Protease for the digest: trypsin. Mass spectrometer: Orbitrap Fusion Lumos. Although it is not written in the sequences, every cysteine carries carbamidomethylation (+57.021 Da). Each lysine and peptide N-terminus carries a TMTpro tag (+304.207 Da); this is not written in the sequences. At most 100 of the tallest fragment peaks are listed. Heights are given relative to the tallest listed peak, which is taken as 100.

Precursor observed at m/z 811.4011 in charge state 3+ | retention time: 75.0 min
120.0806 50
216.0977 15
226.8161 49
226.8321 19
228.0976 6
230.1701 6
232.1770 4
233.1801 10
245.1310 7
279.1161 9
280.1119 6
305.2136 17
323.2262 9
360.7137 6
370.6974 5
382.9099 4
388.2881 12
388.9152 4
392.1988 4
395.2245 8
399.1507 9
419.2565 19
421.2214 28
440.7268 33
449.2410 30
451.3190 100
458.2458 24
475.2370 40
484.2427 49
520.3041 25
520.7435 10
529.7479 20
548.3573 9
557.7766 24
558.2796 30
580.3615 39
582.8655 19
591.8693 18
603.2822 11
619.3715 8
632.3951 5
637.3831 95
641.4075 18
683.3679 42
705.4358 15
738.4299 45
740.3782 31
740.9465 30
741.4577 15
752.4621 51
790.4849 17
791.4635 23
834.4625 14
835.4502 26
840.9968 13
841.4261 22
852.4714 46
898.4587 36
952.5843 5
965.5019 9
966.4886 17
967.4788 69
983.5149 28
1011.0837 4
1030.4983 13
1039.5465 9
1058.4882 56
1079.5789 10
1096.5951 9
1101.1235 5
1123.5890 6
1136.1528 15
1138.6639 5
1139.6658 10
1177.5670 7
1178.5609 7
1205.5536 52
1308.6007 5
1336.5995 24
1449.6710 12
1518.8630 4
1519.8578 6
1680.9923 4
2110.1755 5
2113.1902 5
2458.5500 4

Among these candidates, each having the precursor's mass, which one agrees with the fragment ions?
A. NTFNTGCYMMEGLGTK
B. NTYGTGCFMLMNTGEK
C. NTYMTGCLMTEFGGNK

NTYGTGCFMLMNTGEK, choice B.

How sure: 0.99
Peaks accounted for: 120.08 -> immonium F, 216.10 -> int. NT, 245.13 -> int. ML, 279.12 -> int. FM, 305.21 -> whole tag, 360.71 -> y4-H2O++, 392.20 -> int. FML, 419.26 -> b1+, 451.32 -> y1+, 520.30 -> b2+, 580.36 -> y2+, 619.37 -> y3-H2O+, 637.38 -> y3+, 683.37 -> b3+, 738.43 -> y4+, 834.46 -> y5-H2O+, 835.45 -> y5-NH3+, 841.43 -> b5+, 852.47 -> y5+, 898.46 -> b6+, 965.50 -> y6-H2O+, 966.49 -> y6-NH3+, 983.51 -> y6+, 1030.50 -> a7+, 1058.49 -> b7+, 1079.58 -> y7-NH3+, 1096.60 -> y7+, 1177.57 -> a8+, 1178.56 -> a8+ 13C, 1205.55 -> b8+, 1308.60 -> a9+, 1336.60 -> b9+, 1449.67 -> b10+